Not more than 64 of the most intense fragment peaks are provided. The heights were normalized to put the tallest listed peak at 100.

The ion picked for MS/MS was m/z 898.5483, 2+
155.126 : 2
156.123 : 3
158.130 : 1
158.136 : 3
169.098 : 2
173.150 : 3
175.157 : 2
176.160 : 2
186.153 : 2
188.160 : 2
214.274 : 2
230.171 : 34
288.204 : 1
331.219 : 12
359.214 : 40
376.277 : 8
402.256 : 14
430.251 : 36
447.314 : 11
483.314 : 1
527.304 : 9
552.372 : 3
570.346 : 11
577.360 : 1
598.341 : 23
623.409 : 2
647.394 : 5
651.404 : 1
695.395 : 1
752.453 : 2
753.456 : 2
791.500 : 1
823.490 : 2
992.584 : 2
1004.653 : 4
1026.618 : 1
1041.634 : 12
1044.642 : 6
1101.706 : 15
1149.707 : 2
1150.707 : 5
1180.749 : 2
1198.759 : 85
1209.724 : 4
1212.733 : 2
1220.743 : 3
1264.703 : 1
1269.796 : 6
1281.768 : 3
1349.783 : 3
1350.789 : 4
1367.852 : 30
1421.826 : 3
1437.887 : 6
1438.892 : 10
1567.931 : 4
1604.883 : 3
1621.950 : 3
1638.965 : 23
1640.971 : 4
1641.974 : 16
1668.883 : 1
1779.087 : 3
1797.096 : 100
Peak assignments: y1 at 376.277, y2 at 447.314, y4 at 647.394, y5 at 1004.653, y6 at 1101.706, y7 at 1198.759, y8 at 1269.796, y10 at 1437.887, b1 at 359.214, b2 at 430.251, b3 at 527.304, b4 at 598.341, b5 at 695.395, b7 at 1149.707, b8 at 1220.743, b9 at 1349.783, y7-H2O at 1180.749, a1 at 331.219, a2 at 402.256, a4 at 570.346, int AP at 169.098, int PPK(tmt) at 552.372, int APPK(tmt) at 623.409, int PPK(tmt)AE at 752.453, int PAPPK(tmt)A at 791.500, int PPK(tmt)AEA at 823.490, tag ion at 230.171, b9 13C at 1350.789, y10 13C at 1438.892
Peptide call: (tmt)-EAPAPPK(tmt)AEAK(tmt)
Posterior probability: 0.99
Modifications: a TMT 6/10/11-plex tag on the N-terminus, a TMT 6/10/11-plex tag on K7 and a TMT 6/10/11-plex tag on K11 | Elemental formula: C73[13C]12H141N16[15N]3O22 | Matched intensity: 58% | Bond coverage: 10 of 10 | Protein: Large ribosomal subunit protein uL23 (RPL23A, P62750) | Position in protein: 8-18 | Residues the ladder does not order: none

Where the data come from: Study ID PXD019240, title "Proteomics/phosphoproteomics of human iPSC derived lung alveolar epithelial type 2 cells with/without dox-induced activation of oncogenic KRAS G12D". Species sampled: Homo sapiens. The sample: strain: iPSC line with NKX2-1 GFP and SFTPC tdTomato reporters; material: iPSC-derived alveolar epithelial type 2 cells; genotype: doxycycline-inducible KRAS G12D in AAVS1; extract: whole proteome; tmt mix: doxycycline vs vehicle. Proteins were digested with trypsin. Acquired on Q Exactive HF-X. Multiply charged fragments may be listed at their singly charged m/z, since the data were charge-deconvoluted.